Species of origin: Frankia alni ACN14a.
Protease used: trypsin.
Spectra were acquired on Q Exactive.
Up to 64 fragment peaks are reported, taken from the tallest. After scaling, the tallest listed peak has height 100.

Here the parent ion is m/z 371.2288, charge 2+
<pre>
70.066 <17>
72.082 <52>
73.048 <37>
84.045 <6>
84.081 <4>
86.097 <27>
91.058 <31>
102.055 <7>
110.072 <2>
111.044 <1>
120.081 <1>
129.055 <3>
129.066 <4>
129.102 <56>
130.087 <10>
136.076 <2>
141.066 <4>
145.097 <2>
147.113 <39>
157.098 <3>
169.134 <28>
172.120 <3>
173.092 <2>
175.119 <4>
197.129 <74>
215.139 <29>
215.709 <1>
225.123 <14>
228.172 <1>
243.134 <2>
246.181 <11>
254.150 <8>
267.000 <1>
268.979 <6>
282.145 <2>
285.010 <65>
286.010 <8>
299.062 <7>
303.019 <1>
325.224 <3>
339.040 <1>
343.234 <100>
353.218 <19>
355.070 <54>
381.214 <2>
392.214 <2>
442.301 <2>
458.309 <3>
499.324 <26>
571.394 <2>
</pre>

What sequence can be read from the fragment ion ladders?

Precursor m/z = 371.2288, charge = 2+, neutral mass = 740.443 Da.

Reading from the C-terminal end, the y series starts at water plus a proton (19.018):
y1 147.113: +128.095 = K
y2 246.181: +99.068 = V
y3 343.234: +97.053 = P
y4 442.301: +99.067 = V
y5 499.324: +57.023 = G
Delta mass, final y ion to intact peptide (MH+): 242.13 = a mass that would fit E + L/I, or K + N

What the steps support is <gap 242.13>GVPVK; they leave the rest open.

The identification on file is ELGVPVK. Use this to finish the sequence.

242.13: EL, 242.127 by calculation
Total: 740.443 Da calculated, 740.443 Da from the precursor.

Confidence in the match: 99%
Assigned peaks: 343.234 is y3; 197.129 is internal-VP; 129.102 is y1-18; 72.082 is Imm-V; 147.113 is y1; 215.139 is a2; 169.134 is internal-VP-28; 86.097 is Imm-L/I; 499.324 is y5; 353.218 is internal-GVPV; 70.066 is Imm-P; 225.123 is b2-18; 246.181 is y2; 130.087 is y1-17; 254.150 is internal-GVP; 102.055 is a1; 84.045 is Imm-E-18; 84.081 is Imm-K-17; 157.098 is internal-GV; 325.224 is y3-18; 442.301 is y4; 282.145 is b3-18; 381.214 is b4-18; 243.134 is b2; 228.172 is y2-18